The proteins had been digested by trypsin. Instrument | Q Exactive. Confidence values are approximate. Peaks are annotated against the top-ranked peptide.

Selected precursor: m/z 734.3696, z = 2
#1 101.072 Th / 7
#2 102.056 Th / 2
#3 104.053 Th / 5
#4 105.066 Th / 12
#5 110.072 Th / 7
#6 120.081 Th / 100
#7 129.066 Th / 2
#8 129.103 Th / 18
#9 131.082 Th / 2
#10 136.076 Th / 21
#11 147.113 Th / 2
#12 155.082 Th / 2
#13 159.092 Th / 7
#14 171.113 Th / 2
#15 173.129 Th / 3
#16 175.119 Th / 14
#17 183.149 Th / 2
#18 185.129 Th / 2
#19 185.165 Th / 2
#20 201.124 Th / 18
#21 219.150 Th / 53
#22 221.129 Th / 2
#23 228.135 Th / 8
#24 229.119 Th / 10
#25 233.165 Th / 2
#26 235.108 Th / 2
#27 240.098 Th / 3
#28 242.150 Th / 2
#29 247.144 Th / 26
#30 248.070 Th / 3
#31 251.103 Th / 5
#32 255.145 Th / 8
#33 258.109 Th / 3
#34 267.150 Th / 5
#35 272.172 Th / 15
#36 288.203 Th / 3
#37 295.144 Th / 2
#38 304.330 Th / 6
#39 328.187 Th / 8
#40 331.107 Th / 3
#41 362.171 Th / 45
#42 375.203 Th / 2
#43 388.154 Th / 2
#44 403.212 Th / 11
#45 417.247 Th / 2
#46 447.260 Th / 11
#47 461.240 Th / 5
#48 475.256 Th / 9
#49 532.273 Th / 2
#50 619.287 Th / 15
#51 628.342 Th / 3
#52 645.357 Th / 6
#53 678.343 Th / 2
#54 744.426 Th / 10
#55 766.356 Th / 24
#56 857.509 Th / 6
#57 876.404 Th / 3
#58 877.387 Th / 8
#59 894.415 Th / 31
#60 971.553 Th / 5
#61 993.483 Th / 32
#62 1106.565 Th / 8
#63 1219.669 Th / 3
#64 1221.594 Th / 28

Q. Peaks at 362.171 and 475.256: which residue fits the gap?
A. The step is 113.085; leucine or isoleucine (L/I) has residue mass 113.084 and matches it.

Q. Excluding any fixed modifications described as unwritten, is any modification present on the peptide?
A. No, there is none to report.

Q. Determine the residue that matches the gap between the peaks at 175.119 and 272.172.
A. The separation is 97.053, consistent with proline (P) at residue mass 97.053.

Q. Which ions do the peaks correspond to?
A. 175.12 = y1 +R; 272.17 = y2 +P; 403.21 = y3 +M; 619.29 = y5 +SE; 766.36 = y6 +F; 894.42 = y7 +Q; 993.48 = y8 +V; 1106.57 = y9 +I; 1221.59 = y10 +D; 247.14 = b2 +FV; 362.17 = b3 +D; 475.26 = b4 +I; 255.15 = y2-NH3; 876.40 = y7-H2O; 877.39 = y7-NH3; 219.15 = a2; 447.26 = a4; 201.12 = int(DI-CO); 228.14 = int(VQ); 229.12 = int(DI); 235.11 = int(FS); 328.19 = int(VDI); 375.20 = int(VQF); 101.07 = imm Q; 102.06 = imm E; 104.05 = imm M; 120.08 = imm F

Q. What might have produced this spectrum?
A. FVDIVQFSEMPR
Match probability: 99%
Other possibilities: none found

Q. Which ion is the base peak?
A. It is imm F at m/z 120.081: the immonium ion of phenylalanine.

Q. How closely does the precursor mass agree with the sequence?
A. Theory gives m/z 734.3687; the error is then +1.3 ppm.

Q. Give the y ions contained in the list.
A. y1, y2, y3, y5, y6, y7, y8, y9 and y10.

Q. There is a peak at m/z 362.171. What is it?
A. Peak m/z 362.171 -> b3: the first 3 residues (FVD), charge 1+.